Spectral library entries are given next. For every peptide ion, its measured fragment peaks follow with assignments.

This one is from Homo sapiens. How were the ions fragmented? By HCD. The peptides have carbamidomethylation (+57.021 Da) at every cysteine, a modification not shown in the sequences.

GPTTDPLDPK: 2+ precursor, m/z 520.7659
116.071	11	?
127.087	187	a_2
129.102	181	y_1-H2O
130.086	58	y_1-NH3
147.113	118	y_1
155.081	126	b_2
181.097	24	?
183.149	45	internal-PL-CO
185.092	47	?
209.128	48	?
210.124	42	?
211.108	42	?
211.144	22	internal-PL
226.155	246	y_2-H2O
227.138	33	y_2-NH3
238.118	45	b_3-H2O
244.165	999	y_2
256.092	11	?
256.128	64	b_3
282.108	42	?
300.119	30	?
321.154	43	?
326.170	326	internal-DPL
339.169	20	b_4-H2O
359.192	38	y_3
397.172	12	?
410.167	22	?
415.182	30	internal-PTTD
418.172	39	?
436.185	58	?
441.196	69	internal-DPLD
454.193	49	b_5-H2O
472.205	51	b_5
542.244	21	?
569.329	377	y_5
607.279	11	?
625.278	41	?
643.290	53	?
684.357	47	y_6
743.336	22	?
761.348	22	?
779.357	31	b_8-H2O
785.400	78	y_7
797.365	33	b_8
886.455	51	y_8
Reliability: almost certain, 99%